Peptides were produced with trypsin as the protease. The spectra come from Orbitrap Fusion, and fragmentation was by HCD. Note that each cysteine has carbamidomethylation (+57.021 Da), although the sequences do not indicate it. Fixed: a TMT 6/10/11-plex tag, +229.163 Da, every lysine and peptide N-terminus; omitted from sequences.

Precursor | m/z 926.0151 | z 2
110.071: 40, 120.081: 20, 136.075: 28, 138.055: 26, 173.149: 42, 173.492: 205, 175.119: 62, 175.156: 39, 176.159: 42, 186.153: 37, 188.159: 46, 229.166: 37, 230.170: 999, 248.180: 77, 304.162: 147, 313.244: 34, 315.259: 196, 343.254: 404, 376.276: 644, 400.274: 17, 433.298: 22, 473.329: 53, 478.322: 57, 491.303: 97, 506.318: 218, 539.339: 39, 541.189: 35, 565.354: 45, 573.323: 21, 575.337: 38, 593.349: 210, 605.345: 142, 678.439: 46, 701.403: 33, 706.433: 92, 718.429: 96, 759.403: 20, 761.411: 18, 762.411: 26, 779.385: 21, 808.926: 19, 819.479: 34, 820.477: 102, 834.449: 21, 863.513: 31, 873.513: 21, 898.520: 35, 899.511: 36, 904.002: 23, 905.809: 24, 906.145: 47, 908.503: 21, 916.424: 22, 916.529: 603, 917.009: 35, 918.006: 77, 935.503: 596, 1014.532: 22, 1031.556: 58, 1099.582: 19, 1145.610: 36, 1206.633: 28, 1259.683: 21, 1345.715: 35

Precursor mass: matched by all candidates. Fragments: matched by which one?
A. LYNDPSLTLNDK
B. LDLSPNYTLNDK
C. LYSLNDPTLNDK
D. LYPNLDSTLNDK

Candidate C.

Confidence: near certain, 99%
Matched peaks: 136.075 [imm. Y], 230.170 [whole tag], 315.259 [a1], 343.254 [b1], 376.276 [y1], 478.322 [a2], 491.303 [y2], 506.318 [b2], 565.354 [a3], 575.337 [b3-H2O], 593.349 [b3], 605.345 [y3], 678.439 [a4], 701.403 [y4-NH3], 706.433 [b4], 718.429 [y4], 819.479 [y5], 820.477 [b5], 898.520 [y6-H2O], 899.511 [y6-NH3], 916.529 [y6], 917.009 [p-H2O(2+)], 935.503 [b6], 1031.556 [y7], 1145.610 [y8], 1345.715 [y10]